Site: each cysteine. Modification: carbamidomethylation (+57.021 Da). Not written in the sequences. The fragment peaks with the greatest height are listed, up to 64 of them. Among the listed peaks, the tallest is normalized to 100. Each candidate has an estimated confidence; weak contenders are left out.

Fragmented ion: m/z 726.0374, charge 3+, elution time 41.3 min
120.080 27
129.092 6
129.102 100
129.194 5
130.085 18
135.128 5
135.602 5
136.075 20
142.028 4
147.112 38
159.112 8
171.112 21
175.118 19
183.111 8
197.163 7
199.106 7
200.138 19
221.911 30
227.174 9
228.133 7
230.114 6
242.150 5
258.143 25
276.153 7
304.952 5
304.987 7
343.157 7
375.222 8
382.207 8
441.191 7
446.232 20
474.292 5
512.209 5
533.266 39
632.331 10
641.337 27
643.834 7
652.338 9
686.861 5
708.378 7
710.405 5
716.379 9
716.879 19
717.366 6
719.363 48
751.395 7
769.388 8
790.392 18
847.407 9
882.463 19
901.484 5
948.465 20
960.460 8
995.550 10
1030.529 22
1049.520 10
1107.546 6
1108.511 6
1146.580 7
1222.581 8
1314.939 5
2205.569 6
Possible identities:
#1 KTGTLGTLEEPTGTASVSPSSR	fairly confident, 90%
Modifications: none
Theoretical neutral mass: 2175.1019 Da
Matched intensity: 30%
Bond coverage: 10 of 21
Protein match: DENN domain-containing protein 2B (Dennd2b, Q924W7)
Location: 313-334
Residues whose order the peaks leave open: K1-E9, G13-T14, P19-S21
Assigned peaks: 175.118 [y1+]; 230.114 [int. GTA]; 242.150 [b5-H2O++]; 258.143 [int. ASV]; 446.232 [y4+]; 533.266 [y5+]; 632.331 [y6+]; 719.363 [y7+]; 790.392 [y8+]; 901.484 [b9+]; 948.465 [y10+]; 1030.529 [b10+]; 1049.520 [y11+]; 1146.580 [y12+]

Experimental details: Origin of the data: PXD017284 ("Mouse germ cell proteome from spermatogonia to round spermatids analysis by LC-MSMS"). Sample species: Mus musculus. Recorded for this sample: material: male germ cells; fraction: fraction 2. The digest was prepared with trypsin. Mass spectrometer: Q Exactive HF. Fragmentation method: HCD.